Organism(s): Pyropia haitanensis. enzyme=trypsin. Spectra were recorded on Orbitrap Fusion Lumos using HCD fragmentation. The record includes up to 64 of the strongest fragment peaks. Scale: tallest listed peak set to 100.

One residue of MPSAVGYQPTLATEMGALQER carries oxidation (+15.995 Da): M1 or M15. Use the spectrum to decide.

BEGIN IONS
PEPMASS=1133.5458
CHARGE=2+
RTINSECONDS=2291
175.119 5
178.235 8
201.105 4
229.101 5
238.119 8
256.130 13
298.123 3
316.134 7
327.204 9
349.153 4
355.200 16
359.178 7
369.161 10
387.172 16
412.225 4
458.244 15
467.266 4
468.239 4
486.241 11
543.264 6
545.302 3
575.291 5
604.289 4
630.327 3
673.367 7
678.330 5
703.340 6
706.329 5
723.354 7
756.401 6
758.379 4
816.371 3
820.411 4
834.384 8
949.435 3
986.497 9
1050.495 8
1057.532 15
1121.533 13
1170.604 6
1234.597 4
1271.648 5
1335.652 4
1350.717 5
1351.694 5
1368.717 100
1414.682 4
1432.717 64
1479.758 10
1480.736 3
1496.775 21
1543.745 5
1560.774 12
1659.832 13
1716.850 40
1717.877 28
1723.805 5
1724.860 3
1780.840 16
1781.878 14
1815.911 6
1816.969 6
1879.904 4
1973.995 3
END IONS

The peptide is MPSAVGYQPTLATEM[Oxidation]GALQER; the site is M15. What is seen for b4 at 387.172, y13 at 1432.717 and y16 at 1780.840 fits M15 and does not fit M1.

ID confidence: confident, 99%
Marked peaks:
y1 175.119
y4 545.302
y6 673.367
y7 820.411
y8 949.435
y9 1050.495
y10 1121.533
y11 1234.597
y12 1335.652
y13 1432.717
y14 1560.774
y15 1723.805
y16 1780.840
y17 1879.904
b2 229.101
b3 316.134
b4 387.172
b5 486.241
b6 543.264
b7 706.329
b8 834.384
y7-CH4SO 756.401
y9-CH4SO 986.497
y10-CH4SO 1057.532
y13-CH4SO 1368.717
y13-H2O 1414.682
y14-CH4SO 1496.775
y14-NH3 1543.745
y15-CH4SO 1659.832
y19-CH4SO 1973.995
b3-H2O 298.123
b4-H2O 369.161
b8-H2O 816.371
a2 201.105
a4 359.178
a5 458.244
a7 678.330
int PSA-H2O 238.119
int PSA 256.130
int GYQ 349.153
int PSAV 355.200